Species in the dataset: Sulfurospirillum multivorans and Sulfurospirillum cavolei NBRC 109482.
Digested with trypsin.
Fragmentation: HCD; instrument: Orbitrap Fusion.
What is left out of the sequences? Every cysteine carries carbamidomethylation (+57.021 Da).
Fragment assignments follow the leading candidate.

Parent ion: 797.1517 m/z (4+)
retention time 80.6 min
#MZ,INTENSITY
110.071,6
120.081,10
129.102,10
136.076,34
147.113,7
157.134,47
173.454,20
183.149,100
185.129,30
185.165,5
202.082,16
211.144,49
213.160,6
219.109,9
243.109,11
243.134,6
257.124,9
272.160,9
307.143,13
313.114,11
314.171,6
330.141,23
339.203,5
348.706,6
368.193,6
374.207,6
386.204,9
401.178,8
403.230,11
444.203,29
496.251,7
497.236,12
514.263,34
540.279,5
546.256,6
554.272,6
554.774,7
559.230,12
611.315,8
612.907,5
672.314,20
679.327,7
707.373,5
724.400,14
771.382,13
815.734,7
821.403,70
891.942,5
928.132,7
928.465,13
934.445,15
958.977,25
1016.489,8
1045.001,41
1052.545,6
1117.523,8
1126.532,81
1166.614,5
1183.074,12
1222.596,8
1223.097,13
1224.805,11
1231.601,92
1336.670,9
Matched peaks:
183.149	PI-CO internal
1231.601	y20^2
1126.532	y18^2
821.403	y20^3
211.144	PI internal
157.134	a2
1045.001	y17^2
136.076	Y immonium
514.263	b5
185.129	b2
444.203	y3
958.977	y15^2
330.141	SNQ internal
672.314	y5
202.082	SN internal
934.445	y7
724.400	b7
1223.097	y20-NH3^2
307.143	y2
771.382	y6
559.230	y4
497.236	b5-NH3
1183.074	y19^2
243.109	NQ internal
129.102	y1-H2O
386.204	b4
1336.670	y22^2
272.160	b3
1016.489	y16^2
611.315	b6
1117.523	y18-H2O^2
1222.596	y20-H2O^2
496.251	b5-H2O
147.113	y1
374.207	PIY internal
110.071	H immonium
546.256	PIYGD internal
368.193	b4-H2O
213.160	VL internal
185.165	VL-CO internal
339.203	QPI internal
707.373	b7-NH3
Top hit: ALSNQPIPIYGDGQNIRDWLYVLDHCK, 99%
Elemental formula: C143H217N39O42S
Bond coverage: 18 of 26
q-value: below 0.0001
Protein: dTDP-glucose 4,6-dehydratase (rfbB1, A0AA86AMZ8)
Precursor neutral mass: 3184.578 Da